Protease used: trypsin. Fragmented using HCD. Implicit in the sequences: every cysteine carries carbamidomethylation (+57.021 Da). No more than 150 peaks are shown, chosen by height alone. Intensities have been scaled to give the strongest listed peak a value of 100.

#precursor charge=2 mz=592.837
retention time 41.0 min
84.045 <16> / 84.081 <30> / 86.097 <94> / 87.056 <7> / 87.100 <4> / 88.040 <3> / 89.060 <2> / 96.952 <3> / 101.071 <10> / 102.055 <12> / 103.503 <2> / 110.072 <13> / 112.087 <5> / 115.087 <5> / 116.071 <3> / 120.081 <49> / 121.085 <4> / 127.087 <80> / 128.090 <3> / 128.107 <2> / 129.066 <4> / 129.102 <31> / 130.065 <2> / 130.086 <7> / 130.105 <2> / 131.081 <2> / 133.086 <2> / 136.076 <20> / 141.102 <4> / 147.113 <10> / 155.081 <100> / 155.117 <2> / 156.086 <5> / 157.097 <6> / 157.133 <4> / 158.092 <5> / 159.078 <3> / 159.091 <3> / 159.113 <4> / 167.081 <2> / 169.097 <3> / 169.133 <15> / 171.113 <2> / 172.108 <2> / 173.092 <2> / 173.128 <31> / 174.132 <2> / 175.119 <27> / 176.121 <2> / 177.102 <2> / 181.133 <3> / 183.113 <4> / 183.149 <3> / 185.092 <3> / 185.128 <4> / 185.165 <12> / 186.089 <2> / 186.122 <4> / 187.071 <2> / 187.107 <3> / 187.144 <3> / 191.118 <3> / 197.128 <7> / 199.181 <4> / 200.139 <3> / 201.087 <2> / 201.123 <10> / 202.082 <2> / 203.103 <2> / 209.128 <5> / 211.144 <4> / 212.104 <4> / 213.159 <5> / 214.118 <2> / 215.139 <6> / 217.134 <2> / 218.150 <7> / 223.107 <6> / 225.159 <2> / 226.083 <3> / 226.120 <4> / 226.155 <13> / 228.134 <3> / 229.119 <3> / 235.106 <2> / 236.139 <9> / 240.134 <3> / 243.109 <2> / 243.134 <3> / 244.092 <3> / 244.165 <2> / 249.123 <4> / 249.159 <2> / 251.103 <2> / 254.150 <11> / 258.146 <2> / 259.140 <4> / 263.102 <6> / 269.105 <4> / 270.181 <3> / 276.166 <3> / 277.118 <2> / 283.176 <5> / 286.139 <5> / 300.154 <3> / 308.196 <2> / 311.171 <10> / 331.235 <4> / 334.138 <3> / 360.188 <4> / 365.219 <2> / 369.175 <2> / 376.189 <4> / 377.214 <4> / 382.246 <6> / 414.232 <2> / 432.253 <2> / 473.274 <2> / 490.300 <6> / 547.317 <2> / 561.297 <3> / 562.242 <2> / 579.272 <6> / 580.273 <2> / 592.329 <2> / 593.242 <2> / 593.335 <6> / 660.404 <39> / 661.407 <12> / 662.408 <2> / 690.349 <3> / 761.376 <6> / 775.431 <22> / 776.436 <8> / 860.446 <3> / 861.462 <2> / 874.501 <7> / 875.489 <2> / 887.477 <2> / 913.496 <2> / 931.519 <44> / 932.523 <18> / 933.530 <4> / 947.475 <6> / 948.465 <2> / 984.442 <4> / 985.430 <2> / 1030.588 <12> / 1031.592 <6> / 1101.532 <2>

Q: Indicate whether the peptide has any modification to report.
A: No, nothing to report.

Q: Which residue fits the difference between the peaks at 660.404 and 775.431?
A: The spacing of 115.027 matches aspartate (D), whose residue mass is 115.027.

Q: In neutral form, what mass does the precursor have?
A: Computed: 1183.659 Da. Method: (m/z − 1.00728) × 2.

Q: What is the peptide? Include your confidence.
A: GPVGVDGLLTTR
Est. probability: 99%

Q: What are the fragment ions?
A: 86.097 is Imm-L/I, 87.100 is Imm-L/I isotope, 88.040 is Imm-D, 112.087 is Imm-R-NH3, 127.087 is a2+, 128.090 is a2+ isotope, 129.102 is internal VG-CO, 130.105 is internal VG-CO isotope, 155.081 is b2+, 156.086 is b2+ isotope, 157.097 is internal VG, 158.092 is y1-NH3+, 169.133 is internal PV-CO, 171.113 is internal GL, 175.119 is y1+, 176.121 is y1+ isotope, 185.092 is internal TT-H2O, 187.144 is internal LT-CO, 197.128 is internal PV, 203.103 is internal TT, 215.139 is internal LT, 226.155 is a3+, 236.139 is b3-H2O+, 254.150 is b3+, 259.140 is y2-NH3+, 276.166 is y2+, 283.176 is a4+, 286.139 is internal DGL, 311.171 is b4+, 360.188 is y3-NH3+, 377.214 is y3+, 473.274 is y4-NH3+, 490.300 is y4+, 660.404 is y6+, 661.407 is y6+ isotope, 662.408 is y6+ 2nd isotope, 775.431 is y7+, 776.436 is y7+ isotope, 874.501 is y8+, 931.519 is y9+, 932.523 is y9+ isotope, 933.530 is y9+ 2nd isotope, 1030.588 is y10+, 1031.592 is y10+ isotope